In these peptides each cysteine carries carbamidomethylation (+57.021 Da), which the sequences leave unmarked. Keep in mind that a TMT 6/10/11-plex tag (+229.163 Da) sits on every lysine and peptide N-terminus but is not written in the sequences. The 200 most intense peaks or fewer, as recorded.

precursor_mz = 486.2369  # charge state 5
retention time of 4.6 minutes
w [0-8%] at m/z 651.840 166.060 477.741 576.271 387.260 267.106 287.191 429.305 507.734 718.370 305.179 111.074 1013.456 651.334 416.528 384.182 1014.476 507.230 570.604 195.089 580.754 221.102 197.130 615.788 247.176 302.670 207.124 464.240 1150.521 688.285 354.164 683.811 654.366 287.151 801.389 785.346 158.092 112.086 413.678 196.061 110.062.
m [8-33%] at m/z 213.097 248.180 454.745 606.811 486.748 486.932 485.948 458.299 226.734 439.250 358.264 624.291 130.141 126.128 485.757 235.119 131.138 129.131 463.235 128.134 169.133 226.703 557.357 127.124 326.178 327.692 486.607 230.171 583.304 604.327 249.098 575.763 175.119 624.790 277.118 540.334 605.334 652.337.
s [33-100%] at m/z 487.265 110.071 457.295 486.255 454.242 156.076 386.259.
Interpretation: GVAM(+15.99)NPVEHPHGGGNHQHIGH (99%)
Modified residues: oxidation on M4; Share of listed intensity explained: 54%; Order not fixed by the main ion series: P6-H9, G12-Q17
Matched peaks: 110.07 [immonium H]; 457.30 [b_3]; 156.08 [y_1]; 386.26 [b_2]; 213.10 [y_2]; 458.30 [b_3 isotope]; 358.26 [a_2]; 624.29 [y_12++]; 130.14 [reporter]; 126.13 [reporter]; 235.12 [internal HP]; 131.14 [reporter]; 129.13 [reporter]; 463.24 [y_4]; 128.13 [reporter]; 169.13 [internal PV-CO]; 127.12 [reporter]; 326.18 [y_3]; 230.17 [intact tag]; 604.33 [b_4]; 249.10 [internal EH-H2O]; 575.76 [y_11++]; 624.79 [y_12++ isotope]; 540.33 [b_4-CH4SO]; 605.33 [b_4 isotope]; 576.27 [y_11++ isotope]; 387.26 [b_2 isotope]; 267.11 [internal EH]; 287.19 [b_1]; 429.31 [a_3]; 507.73 [y_10++ isotope]; 718.37 [b_5]; 111.07 [immonium H isotope]; 1013.46 [y_10]; 416.53 [y_12+++]; 384.18 [y_11+++]; 1014.48 [y_10 isotope]; 507.23 [y_10++]; 570.60 [y_16+++]; 195.09 [y_2-H2O]; 197.13 [internal PV]; 615.79 [y_12-NH3++]; 207.12 [internal HP-CO]; 464.24 [y_4 isotope]; 1150.52 [y_11]; 654.37 [b_5-CH4SO]

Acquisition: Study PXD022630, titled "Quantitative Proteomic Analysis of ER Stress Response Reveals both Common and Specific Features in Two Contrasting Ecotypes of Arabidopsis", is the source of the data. The analysed material came from Arabidopsis thaliana. Sample conditions: material: whole seedlings. Enzyme used for proteolysis: trypsin. Spectra were recorded on Q Exactive using HCD fragmentation.